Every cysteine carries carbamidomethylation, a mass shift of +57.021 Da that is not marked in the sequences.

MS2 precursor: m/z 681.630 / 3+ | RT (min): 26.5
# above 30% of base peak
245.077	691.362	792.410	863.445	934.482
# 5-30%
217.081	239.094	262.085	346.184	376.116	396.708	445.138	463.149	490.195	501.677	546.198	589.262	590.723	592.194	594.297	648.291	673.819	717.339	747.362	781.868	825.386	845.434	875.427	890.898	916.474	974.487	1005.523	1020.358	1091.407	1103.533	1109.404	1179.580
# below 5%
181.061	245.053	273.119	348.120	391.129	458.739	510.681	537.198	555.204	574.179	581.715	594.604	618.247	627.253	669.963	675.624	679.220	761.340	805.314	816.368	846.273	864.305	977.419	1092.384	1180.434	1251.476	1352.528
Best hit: DEMSESGQSSAAATPSTTGTK
Chance of being right: 99%
Could also be: none in contention
PTMs: none
Formula: C79H131N23O38S
Explained intensity: 75%
Source protein: C-Jun-amino-terminal kinase-interacting protein 3 (MAPK8IP3, Q9UPT6)
Protein's organism: Homo sapiens
Neutral mass: 2041.868 Da
Annotation:
691.36,y7
245.08,b2
792.41,y8
863.45,y9
934.48,y10
346.18,y7^2
217.08,a2
825.39,y18-H2O^2
376.12,b3
396.71,y8^2
717.34,y16-H2O^2
1005.52,y11
463.15,b4
781.87,y17-H2O^2
592.19,b5
890.90,y19-H2O^2
845.43,y9-H2O
1109.40,b11
1179.58,y13
916.47,y10-H2O
1020.36,b10-H2O
445.14,b4-H2O
864.31,b8
1180.43,b12
679.22,b6
458.74,y10-H2O^2
574.18,b5-H2O
273.12,int SGQ
348.12,a3
1251.48,b13
675.62,precursor-H2O^3
1092.38,b11-NH3
1352.53,b14

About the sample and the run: The analysed material came from Homo sapiens. Dissociation method: HCD.